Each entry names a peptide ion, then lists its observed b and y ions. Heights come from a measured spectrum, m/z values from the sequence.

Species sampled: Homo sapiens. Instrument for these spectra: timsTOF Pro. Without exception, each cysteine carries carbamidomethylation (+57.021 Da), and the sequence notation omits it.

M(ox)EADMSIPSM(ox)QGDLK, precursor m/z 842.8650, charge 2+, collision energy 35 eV
260.197 100 y2
432.245 95 y4
681.222 75 b6
891.424 68 y8
1004.508 58 y9

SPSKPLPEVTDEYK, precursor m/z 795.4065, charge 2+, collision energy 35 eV
400.219 100 b4
439.219 42 y3
497.272 25 b5
554.246 41 y4
610.356 32 b6
655.293 37 y5
754.362 24 y6
935.520 19 b9
980.457 33 y8
1190.594 15 y10
1280.637 41 b12

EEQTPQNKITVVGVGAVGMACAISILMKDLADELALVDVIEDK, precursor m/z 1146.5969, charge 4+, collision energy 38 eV
391.182 41 y3
488.199 27 b4
504.266 40 y4
534.770 39 b9++
634.828 63 b11++
718.362 13 y6
762.407 100 b14++
790.918 40 b15++
817.430 5 y7
826.436 71 b16++
904.481 37 b18++
930.514 49 y8
1001.551 17 y9
1115.598 32 y20++
1177.596 21 b23++
1287.674 5 y23++
1417.223 40 y26++

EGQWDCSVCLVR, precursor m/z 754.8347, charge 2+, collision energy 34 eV
274.187 67 y2
315.130 35 b3
387.271 62 y3
501.209 28 b4
547.302 29 y4
616.236 18 b5
646.370 71 y5
733.403 16 y6
776.267 24 b6
893.433 100 y7
962.367 15 b8
1008.460 16 y8
1122.398 26 b9
1194.539 27 y9
1379.620 24 y11

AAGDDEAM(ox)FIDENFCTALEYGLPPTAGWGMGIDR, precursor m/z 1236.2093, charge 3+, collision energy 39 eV
430.157 100 b5
629.306 72 y12++
891.414 64 y8
1257.604 74 y12

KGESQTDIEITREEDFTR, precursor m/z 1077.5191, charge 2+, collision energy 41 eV
423.235 100 y3
538.262 63 y4
667.305 37 y5
746.332 52 b7
952.448 56 y7
1487.734 59 b13

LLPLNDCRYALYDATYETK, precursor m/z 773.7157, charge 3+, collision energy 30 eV
227.175 37 b2
324.228 38 b3
377.203 39 y3
495.724 63 y8++
540.266 36 y4
551.355 18 b5
552.266 64 y9++
608.811 39 b10++
641.314 48 y5
665.353 100 b11++
712.351 29 y6
747.367 51 y12++
827.378 21 y7
827.383 32 y13++
884.896 38 y14++
941.917 68 y15++
982.514 34 b8
990.441 21 y8
998.459 53 y16++
1046.986 52 y17++
1103.526 37 y9
1103.528 54 y18++

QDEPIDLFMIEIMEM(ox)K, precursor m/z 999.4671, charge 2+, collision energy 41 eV
373.135 75 b3
423.191 35 y3
470.188 38 b4
554.231 100 y4
583.272 43 b5
796.358 35 y6
811.383 70 b7
958.452 32 b8
1040.483 47 y8
1089.492 30 b9
1187.551 36 y9
1202.576 30 b10